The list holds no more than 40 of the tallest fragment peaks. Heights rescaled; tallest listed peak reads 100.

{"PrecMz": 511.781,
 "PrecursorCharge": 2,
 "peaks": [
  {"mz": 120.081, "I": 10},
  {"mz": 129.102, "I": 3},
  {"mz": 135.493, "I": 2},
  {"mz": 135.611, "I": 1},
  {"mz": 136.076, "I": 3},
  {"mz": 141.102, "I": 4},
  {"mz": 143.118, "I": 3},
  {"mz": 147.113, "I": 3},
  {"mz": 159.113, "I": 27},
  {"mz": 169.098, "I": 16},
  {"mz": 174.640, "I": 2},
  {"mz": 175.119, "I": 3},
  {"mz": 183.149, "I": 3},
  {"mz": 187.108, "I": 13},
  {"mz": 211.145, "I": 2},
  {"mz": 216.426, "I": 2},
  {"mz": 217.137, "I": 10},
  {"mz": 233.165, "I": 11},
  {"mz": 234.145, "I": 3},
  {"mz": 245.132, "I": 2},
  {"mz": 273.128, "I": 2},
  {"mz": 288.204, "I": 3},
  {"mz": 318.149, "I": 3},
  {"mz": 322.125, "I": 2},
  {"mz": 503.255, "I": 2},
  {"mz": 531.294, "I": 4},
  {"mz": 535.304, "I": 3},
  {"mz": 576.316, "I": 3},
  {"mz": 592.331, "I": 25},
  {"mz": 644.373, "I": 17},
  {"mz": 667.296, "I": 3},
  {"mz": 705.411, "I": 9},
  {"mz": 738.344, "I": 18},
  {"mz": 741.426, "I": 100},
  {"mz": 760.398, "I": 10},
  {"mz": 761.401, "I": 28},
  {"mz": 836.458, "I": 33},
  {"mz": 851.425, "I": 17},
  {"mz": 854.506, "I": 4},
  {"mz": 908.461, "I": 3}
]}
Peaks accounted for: 147.11: y1; 234.15: y2; 535.30: y5; 592.33: y6; 705.41: y7; 836.46: y8; 187.11: b2; 318.15: b3; 129.10: y1-H2O; 169.10: b2-H2O; 159.11: a2
Top hit: SVMIGTSLSK (prob. 99%)
Formula: C43H79N11O15S; Explained intensity: 33%; Protein: Mismatch repair endonuclease PMS2 (LOC113496852, A0A7E5VUT7); Location: 815-824; Protein's organism: Trichoplusia ni

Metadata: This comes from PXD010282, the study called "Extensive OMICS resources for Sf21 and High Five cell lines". Species in the dataset: Spodoptera frugiperda and Trichoplusia ni. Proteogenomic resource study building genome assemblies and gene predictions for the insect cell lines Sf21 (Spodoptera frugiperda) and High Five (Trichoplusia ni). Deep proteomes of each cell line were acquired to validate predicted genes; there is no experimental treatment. Cleaved with trypsin. Multiply charged fragments may be listed at their singly charged m/z, since the data were charge-deconvoluted.